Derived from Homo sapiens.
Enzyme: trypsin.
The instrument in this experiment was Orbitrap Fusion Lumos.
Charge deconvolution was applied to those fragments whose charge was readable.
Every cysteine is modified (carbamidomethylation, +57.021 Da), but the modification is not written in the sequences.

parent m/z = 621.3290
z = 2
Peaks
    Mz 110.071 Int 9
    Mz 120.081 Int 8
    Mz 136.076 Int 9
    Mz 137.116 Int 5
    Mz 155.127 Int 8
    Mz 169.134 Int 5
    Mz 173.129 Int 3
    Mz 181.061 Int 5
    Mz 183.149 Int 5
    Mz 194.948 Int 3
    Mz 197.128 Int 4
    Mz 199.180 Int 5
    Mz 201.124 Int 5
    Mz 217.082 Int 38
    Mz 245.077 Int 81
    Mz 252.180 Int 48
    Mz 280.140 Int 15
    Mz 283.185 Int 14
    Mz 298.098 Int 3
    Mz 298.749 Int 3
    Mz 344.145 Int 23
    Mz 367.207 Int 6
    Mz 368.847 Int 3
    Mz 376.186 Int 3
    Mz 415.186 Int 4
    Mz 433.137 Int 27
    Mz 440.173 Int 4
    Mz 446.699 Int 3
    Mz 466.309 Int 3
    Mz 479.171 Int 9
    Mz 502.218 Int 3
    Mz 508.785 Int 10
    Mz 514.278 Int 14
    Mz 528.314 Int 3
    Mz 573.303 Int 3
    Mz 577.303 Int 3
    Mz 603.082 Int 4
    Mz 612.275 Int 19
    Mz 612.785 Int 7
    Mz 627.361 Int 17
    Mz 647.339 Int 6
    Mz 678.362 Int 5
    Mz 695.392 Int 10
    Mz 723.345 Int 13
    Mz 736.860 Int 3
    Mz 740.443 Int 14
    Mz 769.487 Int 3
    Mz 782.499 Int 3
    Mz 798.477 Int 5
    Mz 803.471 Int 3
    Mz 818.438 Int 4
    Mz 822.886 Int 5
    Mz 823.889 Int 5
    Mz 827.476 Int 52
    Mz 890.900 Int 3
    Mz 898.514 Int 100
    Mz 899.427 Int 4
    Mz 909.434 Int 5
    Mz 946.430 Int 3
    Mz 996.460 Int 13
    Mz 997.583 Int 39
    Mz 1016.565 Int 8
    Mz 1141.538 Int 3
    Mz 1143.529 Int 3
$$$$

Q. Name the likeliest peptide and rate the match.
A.
* DEVASLLFDPK(+8.01) - 99%

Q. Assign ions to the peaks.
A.
155.127 → y1 +K(+8.01)
252.180 → y2 +P
367.207 → y3 +D
514.278 → y4 +F
627.361 → y5 +L
740.443 → y6 +L
827.476 → y7 +S
898.514 → y8 +A
997.583 → y9 +V
245.077 → b2 +DE
344.145 → b3 +V
415.186 → b4 +A
502.218 → b5 +S
137.116 → y1-H2O
217.082 → a2
173.129 → int SL-CO
201.124 → int SL
376.186 → int LFD
120.081 → F immonium

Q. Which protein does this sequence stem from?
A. HEAT repeat-containing protein 1 (HEATR1, Q9H583), residues 24 to 34.

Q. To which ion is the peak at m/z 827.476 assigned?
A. m/z 827.476 is assigned as y7, that is, the last 7 residues (SLLFDPK), charge 1+.

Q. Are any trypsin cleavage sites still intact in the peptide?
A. None were missed.

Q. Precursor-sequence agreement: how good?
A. Computed m/z 621.3288, giving +0.3 ppm error.